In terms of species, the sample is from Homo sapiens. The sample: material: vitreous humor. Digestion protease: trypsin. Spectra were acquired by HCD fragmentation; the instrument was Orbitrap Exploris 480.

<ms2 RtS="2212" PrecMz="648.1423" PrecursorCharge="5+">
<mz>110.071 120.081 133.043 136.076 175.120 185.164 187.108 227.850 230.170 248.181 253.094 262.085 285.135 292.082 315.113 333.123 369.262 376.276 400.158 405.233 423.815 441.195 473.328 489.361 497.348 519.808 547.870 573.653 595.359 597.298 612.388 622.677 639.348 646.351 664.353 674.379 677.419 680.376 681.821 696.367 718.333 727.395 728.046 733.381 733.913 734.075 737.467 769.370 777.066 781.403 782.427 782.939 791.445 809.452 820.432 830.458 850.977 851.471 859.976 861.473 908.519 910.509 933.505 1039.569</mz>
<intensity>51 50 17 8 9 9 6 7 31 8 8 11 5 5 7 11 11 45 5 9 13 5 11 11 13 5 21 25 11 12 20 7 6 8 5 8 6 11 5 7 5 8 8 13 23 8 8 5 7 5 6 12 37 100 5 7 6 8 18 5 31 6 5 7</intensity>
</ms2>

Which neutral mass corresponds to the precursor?
Applying (m/z − 1.00728) × 5 yields 3235.675 Da.

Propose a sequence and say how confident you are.
LVRPEVDVMC[Carbamidomethyl]TAFHDNEETFLK[TMT6plex]K[TMT6plex] (0.99)

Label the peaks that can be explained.
imm H: 110.071
imm F: 120.081
imm C(cam): 133.043
a2: 185.164
whole tag: 230.170
internal HD: 253.094
internal C[Carbamidomethyl]T: 262.085
internal FH: 285.135
internal C[Carbamidomethyl]TA-18: 315.113
internal C[Carbamidomethyl]TA: 333.123
b3: 369.262
y1: 376.276
internal FHD: 400.158
b7^2: 405.233
y3^2: 423.815
internal PEVD: 441.195
y4^2: 497.348
y5^2: 547.870
y10^3: 573.653
b5: 595.359
y6^2: 612.388
y11^3: 622.677
y12^3: 646.351
y14^3: 733.381
y15^3: 777.066
y9-18^2: 782.427
y9-17^2: 782.939
y9^2: 791.445
b7: 809.452
y10-18^2: 850.977
y10-17^2: 851.471
y10^2: 859.976
b8: 908.519
y11^2: 933.505
b9: 1039.569

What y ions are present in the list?
y1, y3, y4, y5, y6, y9, y10, y11, y12, y14 and y15.